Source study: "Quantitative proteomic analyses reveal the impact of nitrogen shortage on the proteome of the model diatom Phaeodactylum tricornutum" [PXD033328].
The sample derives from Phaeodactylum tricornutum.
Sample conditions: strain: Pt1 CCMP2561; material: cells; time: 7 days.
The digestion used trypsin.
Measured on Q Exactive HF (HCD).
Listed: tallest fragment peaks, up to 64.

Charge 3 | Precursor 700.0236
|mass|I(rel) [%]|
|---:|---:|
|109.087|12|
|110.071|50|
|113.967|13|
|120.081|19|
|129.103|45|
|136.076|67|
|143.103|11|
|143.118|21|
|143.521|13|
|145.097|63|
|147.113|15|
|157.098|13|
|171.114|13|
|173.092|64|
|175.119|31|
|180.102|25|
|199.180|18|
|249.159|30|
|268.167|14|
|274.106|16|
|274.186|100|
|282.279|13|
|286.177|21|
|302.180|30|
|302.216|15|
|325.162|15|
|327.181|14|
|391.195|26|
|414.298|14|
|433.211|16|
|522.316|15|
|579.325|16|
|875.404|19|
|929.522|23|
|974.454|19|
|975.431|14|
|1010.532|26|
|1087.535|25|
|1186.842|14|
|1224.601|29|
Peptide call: TALM[+15.9949]LSQIHLVENENDVR (0.90)
Modified residues: oxidation on M4
Formula: C88H148N26O31S
Share of listed intensity explained: 43%
Backbone bonds with an ion: 8 of 17
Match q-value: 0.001
Protein: isoleucine--tRNA ligase (PTTT1_LOCUS362, A0A8J9WZV3)
Protein's organism: Phaeodactylum tricornutum
Neutral mass: 2097.049 Da
Identified fragments: 274.186 = y2, 173.092 = b2, 145.097 = a2, 110.071 = Imm-H, 175.119 = y1, 1224.601 = y10, 1087.535 = y9, 286.177 = b3, 974.454 = y8, 433.211 = b4, 268.167 = b3-H2O